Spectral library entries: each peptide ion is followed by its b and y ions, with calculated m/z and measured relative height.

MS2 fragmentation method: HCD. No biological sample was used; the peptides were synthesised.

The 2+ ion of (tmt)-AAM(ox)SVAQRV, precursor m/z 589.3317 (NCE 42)
118.086:65 y(1),
274.187:182 y(2),
301.207:999 b(1),
330.195:78 y(6) 2+,
372.244:675 b(2),
402.246:65 y(3),
439.232:143 y(8) 2+,
473.283:246 y(4),
519.280:182 b(3),
572.352:726 y(5),
606.312:298 b(4),
659.383:571 y(6),
705.380:143 b(5),
776.417:104 b(6),
904.476:52 b(7)

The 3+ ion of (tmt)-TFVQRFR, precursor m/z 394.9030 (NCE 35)
175.119:509 y(1),
239.648:20 y(3) 2+,
303.677:20 y(4) 2+,
322.187:270 y(2),
331.218:669 b(1),
353.211:60 y(5) 2+,
426.746:180 y(6) 2+,
431.261:90 b(5) 2+,
478.288:999 y(3),
577.355:180 b(3),
606.347:60 y(4),
705.413:80 b(4),
852.484:40 y(6)

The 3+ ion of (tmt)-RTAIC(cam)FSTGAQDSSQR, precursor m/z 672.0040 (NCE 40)
175.119:889 y(1),
244.163:70 b(2) 2+,
279.682:130 b(3) 2+,
303.178:110 y(2),
336.224:110 b(4) 2+,
386.271:50 b(1),
390.210:110 y(3),
416.239:480 b(5) 2+,
477.242:999 y(4),
487.319:40 b(2),
489.773:180 b(6) 2+,
533.289:270 b(7) 2+,
558.356:180 b(3),
583.813:140 b(8) 2+,
592.269:280 y(5),
612.324:290 b(9) 2+,
647.842:180 b(10) 2+,
711.872:50 b(11) 2+,
720.327:270 y(6),
769.385:180 b(12) 2+,
791.364:260 y(7),
831.471:80 b(5),
848.386:679 y(8),
920.446:80 b(15) 2+,
949.433:400 y(9),
978.539:70 b(6),
1036.465:380 y(10),
1166.619:70 b(8),
1183.534:140 y(11),
1223.640:60 b(9),
1343.564:70 y(12)

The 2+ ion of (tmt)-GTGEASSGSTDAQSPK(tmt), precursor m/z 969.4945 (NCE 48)
287.192:280 b(1),
376.276:470 y(1),
388.239:240 b(2),
445.261:180 b(3),
473.328:999 y(2),
560.361:180 y(3),
574.303:739 b(4),
645.341:330 b(5),
732.373:230 b(6),
759.456:70 y(5),
819.405:120 b(7),
876.426:130 b(8),
963.458:90 b(9),
1179.533:260 b(11)

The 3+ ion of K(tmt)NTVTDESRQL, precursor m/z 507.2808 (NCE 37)
132.102:40 y(1),
236.658:40 b(2) 2+,
287.182:70 b(3) 2+,
387.240:50 b(5) 2+,
416.262:70 y(3),
472.308:789 b(2),
503.294:420 y(4),
573.356:999 b(3),
632.336:470 y(5),
672.424:70 b(4),
747.363:260 y(6),
848.411:839 y(7),
947.479:50 y(8)

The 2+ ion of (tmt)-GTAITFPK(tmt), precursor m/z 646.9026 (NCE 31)
287.192:90 b(1),
376.276:80 y(1),
388.239:170 b(2),
459.276:300 b(3),
473.328:999 y(2),
572.361:440 b(4),
620.397:290 y(3),
673.408:380 b(5),
721.445:470 y(4),
820.477:480 b(6),
834.529:140 y(5),
905.566:120 y(6),
1006.613:60 y(7)

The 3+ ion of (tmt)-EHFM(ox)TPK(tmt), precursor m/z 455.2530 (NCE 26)
237.168:220 y(2) 2+,
248.639:60 b(2) 2+,
287.692:40 y(3) 2+,
322.174:290 b(3) 2+,
359.213:40 b(1),
361.209:10 y(4) 2+,
376.276:150 y(1),
395.691:589 b(4) 2+,
434.744:50 y(5) 2+,
446.215:250 b(5) 2+,
473.328:999 y(2),
496.272:480 b(2),
574.376:260 y(3),
643.340:110 b(3),
721.412:50 y(4),
790.376:20 b(4),
891.423:30 b(5)

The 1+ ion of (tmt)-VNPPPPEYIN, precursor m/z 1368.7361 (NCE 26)
329.239:20 b(1),
443.282:140 b(2),
540.334:160 b(3),
637.387:50 b(4),
732.356:110 y(6),
734.440:20 b(5),
829.409:280 y(7),
926.462:999 y(8),
960.535:70 b(7),
1040.505:130 y(9),
1123.599:90 b(8),
1236.683:220 b(9)

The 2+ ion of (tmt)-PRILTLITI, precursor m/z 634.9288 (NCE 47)
132.102:490 y(1),
233.150:739 y(2),
355.250:260 b(4) 2+,
405.774:999 b(5) 2+,
462.316:320 b(6) 2+,
483.324:240 b(2),
596.408:150 b(3),
709.492:170 b(4),
810.540:949 b(5),
923.624:420 b(6)

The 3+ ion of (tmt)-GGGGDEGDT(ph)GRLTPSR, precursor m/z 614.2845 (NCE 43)
175.119:609 y(1),
262.151:50 y(2),
287.192:90 b(1),
344.213:70 b(2),
359.204:519 y(3),
365.222:40 y(6) 2+,
393.733:350 y(7) 2+,
401.235:120 b(3),
458.256:230 b(4),
460.251:280 y(4),
573.283:999 b(5),
634.785:20 y(11) 2+,
702.326:230 b(6),
759.347:120 b(7),
874.374:240 b(8)

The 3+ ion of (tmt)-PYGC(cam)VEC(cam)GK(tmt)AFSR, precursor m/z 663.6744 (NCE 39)
175.119:999 y(1),
262.151:208 y(2),
327.223:55 b(1),
409.219:125 y(3),
447.772:111 y(6) 2+,
480.257:180 y(4),
490.286:278 b(2),
527.787:472 y(7) 2+,
547.308:361 b(3),
592.308:69 y(8) 2+,
707.338:611 b(4),
750.368:333 y(11) 2+,
755.383:250 b(9) 2+,
790.902:194 b(10) 2+,
806.407:250 b(5),
831.900:153 y(12) 2+,
864.436:97 b(11) 2+,
894.536:166 y(6),
907.952:444 b(12) 2+,
935.449:264 b(6),
1054.567:166 y(7),
1183.609:125 y(8),
1282.677:83 y(9),
1499.730:69 y(11)